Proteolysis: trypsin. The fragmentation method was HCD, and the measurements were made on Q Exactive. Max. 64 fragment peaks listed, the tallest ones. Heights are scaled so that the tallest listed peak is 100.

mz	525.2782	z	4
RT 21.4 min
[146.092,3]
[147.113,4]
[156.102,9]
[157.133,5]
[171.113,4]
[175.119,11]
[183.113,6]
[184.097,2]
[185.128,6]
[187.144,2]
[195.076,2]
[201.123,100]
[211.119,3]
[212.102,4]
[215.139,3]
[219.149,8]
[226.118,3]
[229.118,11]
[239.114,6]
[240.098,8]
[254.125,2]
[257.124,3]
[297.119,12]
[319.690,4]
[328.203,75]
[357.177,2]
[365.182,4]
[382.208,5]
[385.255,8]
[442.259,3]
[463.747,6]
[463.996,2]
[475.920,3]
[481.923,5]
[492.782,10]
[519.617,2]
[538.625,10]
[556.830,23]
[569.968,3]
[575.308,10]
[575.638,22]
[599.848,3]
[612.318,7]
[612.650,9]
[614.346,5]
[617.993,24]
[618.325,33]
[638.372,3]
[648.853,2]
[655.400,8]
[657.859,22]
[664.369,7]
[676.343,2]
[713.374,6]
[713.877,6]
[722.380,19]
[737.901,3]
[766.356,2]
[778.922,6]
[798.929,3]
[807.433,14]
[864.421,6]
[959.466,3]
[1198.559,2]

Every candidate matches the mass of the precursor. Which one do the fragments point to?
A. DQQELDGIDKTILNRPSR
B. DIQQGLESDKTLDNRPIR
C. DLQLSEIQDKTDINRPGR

B fits best. Matched b and y ions by option: 1 for A, 17 for B and 3 for C.

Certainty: high
Annotated peaks:
ion	m/z
int(GL)	171.113
y1	175.119
int(TL-CO)	187.144
a2	201.123
int(TL)	215.139
b2	229.118
int(QQ)	257.124
y5-NH3^2	319.690
y5^2	328.203
b3	357.177
y3	385.255
y7^2	442.259
y12^3	481.923
y8^2	492.782
y13^3	519.617
y14^3	538.625
y9^2	556.830
y10^2	614.346
y5-NH3	638.372
y11-H2O^2	648.853
y5	655.400
y11^2	657.859
y12-H2O^2	713.374
y12-H2O^2 M+1	713.877
y12^2	722.380
y13^2	778.922
y14^2	807.433
b11-NH3	1198.559